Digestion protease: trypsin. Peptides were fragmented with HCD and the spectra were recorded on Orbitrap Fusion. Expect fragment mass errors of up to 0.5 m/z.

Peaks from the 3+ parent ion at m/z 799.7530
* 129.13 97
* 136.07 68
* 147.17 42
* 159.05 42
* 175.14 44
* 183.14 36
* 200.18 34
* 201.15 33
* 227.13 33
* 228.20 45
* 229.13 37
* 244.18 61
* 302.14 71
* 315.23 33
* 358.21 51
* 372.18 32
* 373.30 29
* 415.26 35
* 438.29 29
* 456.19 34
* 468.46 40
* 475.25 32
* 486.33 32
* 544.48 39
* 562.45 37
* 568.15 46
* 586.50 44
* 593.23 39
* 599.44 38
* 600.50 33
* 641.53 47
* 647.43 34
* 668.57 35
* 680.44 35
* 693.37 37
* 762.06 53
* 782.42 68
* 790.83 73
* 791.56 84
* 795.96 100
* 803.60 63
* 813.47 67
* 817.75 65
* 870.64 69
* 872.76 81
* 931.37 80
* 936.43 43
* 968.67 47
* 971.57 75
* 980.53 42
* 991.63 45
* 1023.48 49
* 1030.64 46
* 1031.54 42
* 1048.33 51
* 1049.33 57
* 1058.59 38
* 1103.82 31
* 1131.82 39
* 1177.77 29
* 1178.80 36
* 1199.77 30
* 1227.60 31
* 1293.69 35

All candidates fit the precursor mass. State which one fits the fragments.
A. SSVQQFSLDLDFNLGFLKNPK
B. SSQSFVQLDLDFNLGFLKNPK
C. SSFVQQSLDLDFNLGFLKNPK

Option B.

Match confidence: high
Assigned peaks: y1-H2O 129.13 | y1 147.17 | b2 175.14 | y2 244.18 | y3 358.21 | y4 486.33 | y5 599.44 | y7 803.60 | y14++ 817.75 | y16++ 931.37 | y9 1030.64 | y18++ 1048.33 | y10 1177.77